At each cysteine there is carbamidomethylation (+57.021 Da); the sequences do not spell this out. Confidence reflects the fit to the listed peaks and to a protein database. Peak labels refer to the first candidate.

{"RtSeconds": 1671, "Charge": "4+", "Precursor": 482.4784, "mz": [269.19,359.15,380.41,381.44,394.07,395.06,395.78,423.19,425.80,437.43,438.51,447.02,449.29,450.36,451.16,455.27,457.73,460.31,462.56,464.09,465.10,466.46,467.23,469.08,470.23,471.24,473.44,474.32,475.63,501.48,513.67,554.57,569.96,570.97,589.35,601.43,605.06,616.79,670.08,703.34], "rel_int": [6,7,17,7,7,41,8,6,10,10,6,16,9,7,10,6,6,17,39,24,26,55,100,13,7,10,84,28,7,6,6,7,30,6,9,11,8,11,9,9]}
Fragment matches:
380.41 y10^3
395.06 b6^2
447.02 b11^3
460.31 y4
465.10 y8^2
569.96 y10^2
589.35 y5
601.43 b10^2
670.08 b11^2
Top candidate: [Formyl]-THM[Oxidation]THHPISDHEATLR [weak]; alternatively THM[Oxidation]T[Formyl]HHPISDHEATLR [very weak]; alternatively T[Formyl]HM[Oxidation]THHPISDHEATLR [very weak]
The peaks do not settle the modification site.

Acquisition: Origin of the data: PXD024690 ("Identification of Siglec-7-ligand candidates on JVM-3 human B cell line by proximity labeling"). Sampled organism(s): Homo sapiens. The sample: strain: JVM-3; material: cells; treatment: Siglec-7-Fc bait; extract: streptavidin pull-down of proximity-biotinylated proteins. The proteins were cleaved with trypsin. The measurements used LTQ Orbitrap Elite as the mass spectrometer and CID for fragmentation. Fragments were measured at unit resolution, so match them within 0.5 m/z.